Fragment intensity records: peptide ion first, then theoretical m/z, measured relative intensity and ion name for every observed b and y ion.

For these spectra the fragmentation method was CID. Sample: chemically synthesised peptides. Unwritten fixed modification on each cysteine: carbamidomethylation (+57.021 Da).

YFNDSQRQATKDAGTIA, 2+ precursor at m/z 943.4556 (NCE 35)
m/z 311.1390 I 3 id b2
m/z 425.1819 I 3 id b3
m/z 432.2453 I 2 id y5
m/z 540.2089 I 10 id b4
m/z 547.2722 I 2 id y6
m/z 606.2756 I 2 id b10++
m/z 627.2409 I 7 id b5
m/z 670.3231 I 10 id b11++
m/z 673.8548 I 37 id y13++
m/z 675.3672 I 17 id y7
m/z 727.8366 I 47 id b12++
m/z 731.3682 I 6 id y14++
m/z 755.2995 I 10 id b6
m/z 763.3552 I 33 id b13++
m/z 776.4149 I 14 id y8
m/z 788.3897 I 13 id y15++
m/z 791.8658 I 11 id b14++
m/z 842.3897 I 26 id b15++
m/z 847.4520 I 8 id y9
m/z 861.9239 I 4 id y16++
m/z 898.9318 I 100 id b16++
m/z 911.4006 I 34 id b7
m/z 975.5106 I 2 id y10
m/z 1039.4592 I 29 id b8
m/z 1110.4963 I 68 id b9
m/z 1131.6117 I 8 id y11
m/z 1211.5439 I 67 id b10
m/z 1259.6703 I 3 id y12
m/z 1339.6389 I 46 id b11
m/z 1346.7023 I 13 id y13
m/z 1454.6659 I 24 id b12
m/z 1461.7292 I 2 id y14
m/z 1525.7030 I 3 id b13
m/z 1575.7721 I 1 id y15
m/z 1582.7245 I 1 id b14

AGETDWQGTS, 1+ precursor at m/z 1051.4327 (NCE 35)
m/z 392.1776 I 2 id y4
m/z 474.1831 I 5 id b5
m/z 578.2569 I 11 id y5
m/z 660.2624 I 29 id b6
m/z 693.2839 I 3 id y6
m/z 788.3210 I 57 id b7
m/z 794.3315 I 6 id y7
m/z 845.3424 I 17 id b8
m/z 923.3741 I 1 id y8
m/z 946.3901 I 100 id b9
m/z 980.3956 I 2 id y9

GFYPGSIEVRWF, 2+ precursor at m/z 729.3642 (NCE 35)
m/z 352.1656 I 3 id y2
m/z 368.1605 I 5 id b3
m/z 465.2133 I 2 id b4
m/z 497.2613 I 1 id y8++
m/z 508.2667 I 12 id y3
m/z 522.2347 I 2 id b5
m/z 545.7877 I 100 id y9++
m/z 553.7851 I 2 id b10++
m/z 607.3351 I 6 id y4
m/z 609.2667 I 3 id b6
m/z 627.3193 I 25 id y10++
m/z 646.8248 I 39 id b11++
m/z 700.8535 I 23 id y11++
m/z 722.3508 I 2 id b7
m/z 736.3777 I 7 id y5
m/z 849.4617 I 4 id y6
m/z 851.3934 I 4 id b8
m/z 936.4938 I 2 id y7
m/z 950.4618 I 7 id b9
m/z 993.5153 I 2 id y8
m/z 1090.5680 I 33 id y9
m/z 1106.5629 I 10 id b10

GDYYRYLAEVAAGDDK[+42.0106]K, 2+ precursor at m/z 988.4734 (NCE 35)
m/z 317.2183 I 23 id y2
m/z 432.2453 I 12 id y3
m/z 499.1823 I 2 id b4
m/z 547.2722 I 4 id y4
m/z 604.2937 I 16 id y5
m/z 615.7931 I 1 id b10++
m/z 655.2834 I 5 id b5
m/z 675.3308 I 21 id y6
m/z 686.8303 I 1 id b12++
m/z 715.3409 I 2 id b13++
m/z 739.3859 I 2 id y13++
m/z 746.3679 I 30 id y7
m/z 772.8544 I 1 id b14++
m/z 818.3468 I 4 id b6
m/z 820.9175 I 1 id y14++
m/z 830.3679 I 4 id b15++
m/z 845.4363 I 18 id y8
m/z 902.4492 I 100 id y15++
m/z 915.4207 I 4 id b16++
m/z 931.4308 I 13 id b7
m/z 959.9627 I 5 id y16++
m/z 974.4789 I 12 id y9
m/z 1002.4680 I 8 id b8
m/z 1045.5160 I 12 id y10
m/z 1131.5105 I 26 id b9
m/z 1158.6001 I 3 id y11
m/z 1230.5790 I 29 id b10
m/z 1301.6161 I 23 id b11
m/z 1321.6635 I 4 id y12
m/z 1372.6532 I 21 id b12
m/z 1429.6747 I 4 id b13
m/z 1544.7015 I 15 id b14
m/z 1659.7285 I 33 id b15
m/z 1829.8341 I 4 id b16

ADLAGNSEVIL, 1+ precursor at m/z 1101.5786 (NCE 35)
m/z 542.2569 I 3 id b6
m/z 629.2889 I 2 id b7
m/z 731.3934 I 6 id y7
m/z 758.3315 I 9 id b8
m/z 802.4305 I 4 id y8
m/z 857.4000 I 59 id b9
m/z 915.5146 I 3 id y9
m/z 970.4840 I 100 id b10

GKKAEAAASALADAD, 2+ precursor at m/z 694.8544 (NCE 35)
m/z 205.0819 I 2 id y2
m/z 314.2187 I 4 id b3
m/z 320.1089 I 3 id y3
m/z 328.6899 I 2 id b7++
m/z 364.2085 I 2 id b8++
m/z 385.2558 I 5 id b4
m/z 391.1460 I 9 id y4
m/z 443.2431 I 8 id b10++
m/z 499.7851 I 14 id b11++
m/z 504.2300 I 13 id y5
m/z 514.2984 I 16 id b5
m/z 535.3036 I 26 id b12++
m/z 575.2672 I 15 id y6
m/z 585.3355 I 28 id b6
m/z 592.8171 I 100 id b13++
m/z 602.2962 I 10 id y13++
m/z 628.3357 I 65 id b14++
m/z 656.3726 I 54 id b7
m/z 662.2991 I 43 id y7
m/z 666.3437 I 12 id y14++
m/z 727.4097 I 46 id b8
m/z 733.3363 I 12 id y8
m/z 804.3734 I 13 id y9
m/z 814.4418 I 25 id b9
m/z 875.4105 I 11 id y10
m/z 885.4789 I 32 id b10
m/z 998.5629 I 41 id b11
m/z 1004.4531 I 3 id y11
m/z 1069.6000 I 23 id b12
m/z 1075.4902 I 3 id y12
m/z 1184.6270 I 4 id b13
m/z 1203.5852 I 5 id y13

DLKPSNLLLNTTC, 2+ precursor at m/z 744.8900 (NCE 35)
m/z 280.0962 I 23 id y2
m/z 357.2133 I 10 id b3
m/z 381.1439 I 14 id y3
m/z 495.1868 I 34 id y4
m/z 541.2980 I 4 id b5
m/z 554.8217 I 2 id b10++
m/z 605.3455 I 5 id b11++
m/z 608.2708 I 46 id y5
m/z 630.8345 I 51 id y11++
m/z 655.3409 I 14 id b6
m/z 687.3765 I 6 id y12++
m/z 721.3549 I 28 id y6
m/z 768.4250 I 24 id b7
m/z 834.4390 I 9 id y7
m/z 881.5091 I 56 id b8
m/z 948.4819 I 3 id y8
m/z 994.5931 I 85 id b9
m/z 1108.6361 I 36 id b10
m/z 1132.5667 I 100 id y10
m/z 1209.6837 I 26 id b11
m/z 1260.6616 I 6 id y11
m/z 1310.7314 I 33 id b12

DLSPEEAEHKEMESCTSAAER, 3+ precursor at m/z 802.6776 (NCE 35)
m/z 316.1503 I 4 id b3
m/z 375.1987 I 3 id y3
m/z 446.2358 I 3 id y4
m/z 533.2678 I 7 id y5
m/z 542.2457 I 1 id b5
m/z 633.2858 I 3 id b11++
m/z 634.3155 I 12 id y6
m/z 635.7556 I 4 id y11++
m/z 671.2883 I 3 id b6
m/z 699.8030 I 10 id y12++
m/z 742.3254 I 1 id b7
m/z 763.3274 I 8 id b13++
m/z 768.3325 I 17 id y13++
m/z 794.3461 I 7 id y7
m/z 832.8538 I 3 id y14++
m/z 868.3723 I 12 id y15++
m/z 871.3680 I 1 id b8
m/z 881.3782 I 18 id y8
m/z 886.8588 I 1 id b15++
m/z 932.8936 I 17 id y16++
m/z 937.3826 I 3 id b16++
m/z 997.4149 I 7 id y17++
m/z 1008.4269 I 3 id b9
m/z 1010.4208 I 10 id y9
m/z 1016.4171 I 1 id b18++
m/z 1045.9413 I 100 id y18++
m/z 1089.4573 I 39 id y19++
m/z 1116.4570 I 3 id b20++
m/z 1141.4612 I 6 id y10
m/z 1270.5038 I 4 id y11

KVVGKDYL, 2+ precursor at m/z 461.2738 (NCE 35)
m/z 228.1707 I 10 id b2
m/z 295.1652 I 11 id y2
m/z 327.2391 I 10 id b3
m/z 347.6921 I 1 id y6++
m/z 384.2605 I 3 id b4
m/z 395.7265 I 23 id b7++
m/z 397.2263 I 1 id y7++
m/z 410.1922 I 1 id y3
m/z 512.3555 I 10 id b5
m/z 538.2871 I 3 id y4
m/z 595.3086 I 29 id y5
m/z 627.3824 I 8 id b6
m/z 694.3770 I 100 id y6
m/z 790.4457 I 8 id b7
m/z 793.4454 I 67 id y7

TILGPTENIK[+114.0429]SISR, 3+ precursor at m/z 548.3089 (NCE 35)
m/z 215.1390 I 7 id b2
m/z 328.2231 I 2 id b3
m/z 462.2671 I 2 id y4
m/z 629.8411 I 6 id y10++
m/z 658.3519 I 14 id y11++
m/z 714.8939 I 100 id y12++

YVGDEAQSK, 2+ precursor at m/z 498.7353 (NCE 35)
m/z 234.1448 I 2 id y2
m/z 263.1390 I 22 id b2
m/z 417.2036 I 1 id y8++
m/z 433.2405 I 3 id y4
m/z 435.1874 I 3 id b4
m/z 562.2831 I 4 id y5
m/z 677.3101 I 2 id y6
m/z 734.3315 I 100 id y7
m/z 833.4000 I 3 id y8

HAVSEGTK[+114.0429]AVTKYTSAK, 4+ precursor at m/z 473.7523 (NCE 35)
m/z 147.1128 I 4 id y1
m/z 153.0946 I 1 id y3++
m/z 154.5895 I 1 id b3++
m/z 198.1055 I 1 id b4++
m/z 209.1033 I 17 id b2
m/z 218.1499 I 2 id y2
m/z 233.1342 I 2 id y6+++
m/z 262.6268 I 5 id b5++
m/z 266.8167 I 1 id y7+++
m/z 285.1501 I 11 id y5++
m/z 291.1375 I 5 id b6++
m/z 305.1819 I 9 id y3
m/z 308.1717 I 18 id b3
m/z 308.8226 I 5 id b8+++
m/z 323.5186 I 3 id y9+++
m/z 332.5017 I 7 id b9+++
m/z 341.6614 I 8 id b7++
m/z 349.1976 I 9 id y6++
m/z 365.5245 I 1 id b10+++
m/z 395.2037 I 15 id b4
m/z 399.2070 I 2 id b11+++
m/z 399.7214 I 20 id y7++
m/z 404.2312 I 10 id y10+++
m/z 406.2296 I 17 id y4
m/z 437.9138 I 46 id y11+++
m/z 441.9054 I 10 id b12+++
m/z 449.2556 I 34 id y8++
m/z 456.9209 I 100 id y12+++
m/z 462.7303 I 15 id b8++
m/z 484.7742 I 18 id y9++
m/z 496.2598 I 5 id b13+++
m/z 498.2489 I 6 id b9++
m/z 499.9351 I 5 id y13+++
m/z 524.2463 I 36 id b5
m/z 528.9458 I 9 id y14+++
m/z 529.9424 I 4 id b14+++
m/z 547.7831 I 11 id b10++
m/z 558.9531 I 10 id b15+++
m/z 561.9686 I 19 id y15+++
m/z 569.2930 I 50 id y5
m/z 581.2678 I 21 id b6
m/z 582.6321 I 14 id b16+++
m/z 585.6476 I 6 id y16+++
m/z 598.3069 I 12 id b11++
m/z 605.8431 I 39 id y10++
m/z 656.3670 I 14 id y11++
m/z 662.3544 I 4 id b12++
m/z 682.3155 I 7 id b7
m/z 684.8777 I 67 id y12++
m/z 697.3879 I 4 id y6
m/z 743.8860 I 2 id b13++
m/z 749.3990 I 3 id y13++
m/z 792.9150 I 4 id y14++
m/z 798.4356 I 3 id y7
m/z 837.9259 I 1 id b15++